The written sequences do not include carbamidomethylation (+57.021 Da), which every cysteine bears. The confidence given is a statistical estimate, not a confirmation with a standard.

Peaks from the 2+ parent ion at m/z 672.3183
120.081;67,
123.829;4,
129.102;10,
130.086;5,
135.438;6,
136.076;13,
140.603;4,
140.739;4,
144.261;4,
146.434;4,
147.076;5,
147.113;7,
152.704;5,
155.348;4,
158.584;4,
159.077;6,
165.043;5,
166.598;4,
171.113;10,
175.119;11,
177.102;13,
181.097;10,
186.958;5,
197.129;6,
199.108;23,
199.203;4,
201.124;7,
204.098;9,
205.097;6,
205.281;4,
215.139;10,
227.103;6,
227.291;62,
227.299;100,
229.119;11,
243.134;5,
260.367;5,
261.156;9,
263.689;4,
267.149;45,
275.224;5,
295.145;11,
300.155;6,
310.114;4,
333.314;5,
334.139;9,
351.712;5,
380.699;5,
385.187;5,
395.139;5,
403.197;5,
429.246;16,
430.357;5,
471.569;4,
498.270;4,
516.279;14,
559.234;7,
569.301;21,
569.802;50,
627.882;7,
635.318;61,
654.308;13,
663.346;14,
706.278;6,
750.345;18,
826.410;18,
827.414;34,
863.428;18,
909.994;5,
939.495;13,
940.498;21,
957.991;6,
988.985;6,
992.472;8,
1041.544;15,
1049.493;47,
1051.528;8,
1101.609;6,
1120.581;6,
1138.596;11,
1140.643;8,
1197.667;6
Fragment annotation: 175.12 is y1 +R, 635.32 is y5, 750.35 is y6 +D, 863.43 is y7 +I, 992.47 is y8 +E, 1049.49 is y9 +G, 295.15 is b2 +FF, 267.15 is a2, 300.16 is internal GEI, 334.14 is internal FGE, 120.08 is imm F
Hits:
- FFGEIDPSLM(diox)R (confidence 0.85)
Modifications: dioxidation on M10
Formula: C60H90N14O19S
Error: -0.5 ppm
Explained intensity: 28%
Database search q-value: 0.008
Protein match: Voltage-dependent calcium channel subunit alpha-2/delta-1 (CACNA2D1, P54289)
Location: 874-884
Measured neutral mass: 1342.622 Da

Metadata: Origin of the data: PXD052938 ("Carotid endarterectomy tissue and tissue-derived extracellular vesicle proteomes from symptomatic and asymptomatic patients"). Origin (species): Homo sapiens. Peptides were produced with trypsin as the protease. Spectra from Orbitrap Exploris 480, fragmentation method HCD.